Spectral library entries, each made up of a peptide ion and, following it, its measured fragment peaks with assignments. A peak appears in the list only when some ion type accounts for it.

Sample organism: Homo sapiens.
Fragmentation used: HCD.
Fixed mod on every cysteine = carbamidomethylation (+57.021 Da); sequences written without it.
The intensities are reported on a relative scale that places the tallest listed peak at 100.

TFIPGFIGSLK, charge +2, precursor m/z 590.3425
84.081 | 7 K-17 immonium
86.097 | 58 L/I immonium
120.081 | 12 F immonium
129.102 | 10 y1-18
130.086 | 4 y1-17
147.113 | 11 y1
155.081 | 5 int(PG)
183.150 | 9 int(IP-28)
201.124 | 6 int(SL)
211.144 | 7 int(IP)
221.128 | 100 a2
249.123 | 94 b2
302.150 | 10 int(PGF)
347.230 | 7 y3
362.206 | 3 b3
404.250 | 10 y4
409.742 | 27 y8^2
415.237 | 3 int(FIPG)
517.334 | 5 y5
559.286 | 3 int(PGFIGS)
704.394 | 5 y7-17
721.419 | 13 y7
800.464 | 4 y8-18
818.477 | 96 y8
931.565 | 9 y9
How sure: 90%
Lower-ranked matches: TFIPGFIGLSK [5%]